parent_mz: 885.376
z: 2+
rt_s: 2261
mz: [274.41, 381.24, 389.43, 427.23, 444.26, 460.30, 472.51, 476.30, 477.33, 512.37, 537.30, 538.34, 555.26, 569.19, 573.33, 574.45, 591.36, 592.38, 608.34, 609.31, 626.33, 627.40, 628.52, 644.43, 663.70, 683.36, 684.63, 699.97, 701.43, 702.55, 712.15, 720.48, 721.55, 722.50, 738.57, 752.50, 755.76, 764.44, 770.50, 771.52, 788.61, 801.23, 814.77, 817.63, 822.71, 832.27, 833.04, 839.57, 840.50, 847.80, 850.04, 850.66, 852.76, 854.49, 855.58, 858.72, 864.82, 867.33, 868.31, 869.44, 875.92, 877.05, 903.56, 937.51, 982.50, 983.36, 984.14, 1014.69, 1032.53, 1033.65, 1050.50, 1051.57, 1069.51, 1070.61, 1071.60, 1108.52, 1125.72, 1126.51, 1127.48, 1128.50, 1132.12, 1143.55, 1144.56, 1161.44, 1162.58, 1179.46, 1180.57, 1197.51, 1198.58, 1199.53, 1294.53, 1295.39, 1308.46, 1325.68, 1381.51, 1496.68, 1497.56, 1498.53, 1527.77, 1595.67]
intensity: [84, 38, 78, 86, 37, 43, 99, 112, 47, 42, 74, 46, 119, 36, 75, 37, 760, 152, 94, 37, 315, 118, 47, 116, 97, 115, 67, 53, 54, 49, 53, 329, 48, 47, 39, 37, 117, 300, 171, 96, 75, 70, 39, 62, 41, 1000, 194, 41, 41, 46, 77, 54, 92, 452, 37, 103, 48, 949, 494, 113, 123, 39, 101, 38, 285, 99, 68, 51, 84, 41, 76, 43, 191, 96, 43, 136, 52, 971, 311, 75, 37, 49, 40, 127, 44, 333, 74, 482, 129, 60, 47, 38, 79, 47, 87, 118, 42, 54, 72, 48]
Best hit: ELSDQAGSDFEN(+0.98)SDVR, high
Mods: deamidation on N12
Elemental formula: C71H108N20O33
Intensity explained: 64%
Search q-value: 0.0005
Stretches of unproven order: E1-L2, S3-D4
Identified fragments: 274.41 (y2), 389.43 (y3), 427.23 (b4-18), 476.30 (y4), 477.33 (y4+i), 555.26 (b5-18), 591.36 (y5), 592.38 (y5+i), 626.33 (b6-18), 644.43 (b6), 663.70 (y12^2), 683.36 (b7-18), 701.43 (b7), 720.48 (y6), 721.55 (y6+i), 764.44 (y14^2), 770.50 (b8-18), 771.52 (b8-18+i), 867.33 (y7), 868.31 (y7+i), 903.56 (b9), 982.50 (y8), 983.36 (y8+i), 1032.53 (b10-18), 1033.65 (b10-18+i), 1050.50 (b10), 1069.51 (y9), 1070.61 (y9+i), 1108.52 (y10-18), 1126.51 (y10), 1127.48 (y10+i), 1161.44 (b11-18), 1179.46 (b11), 1197.51 (y11), 1198.58 (y11+i), 1294.53 (b12), 1295.39 (b12+i), 1325.68 (y12), 1381.51 (b13), 1496.68 (b14), 1497.56 (b14+i), 1527.77 (y14), 1595.67 (b15)

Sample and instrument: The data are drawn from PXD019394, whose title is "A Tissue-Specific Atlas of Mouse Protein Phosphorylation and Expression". The sample was sourced from Mus musculus. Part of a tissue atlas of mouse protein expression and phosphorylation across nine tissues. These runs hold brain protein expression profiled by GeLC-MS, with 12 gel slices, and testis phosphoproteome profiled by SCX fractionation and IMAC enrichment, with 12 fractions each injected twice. Recorded for this sample: run type: fraction series; material: brain; extract: whole proteome, in-gel tryptic digest; fraction: 6. Proteins were cut into peptides with trypsin. For these measurements the instrument was LTQ Orbitrap and fragmentation was done by CID. Low-resolution MS/MS; allow 0.5 m/z on fragment masses.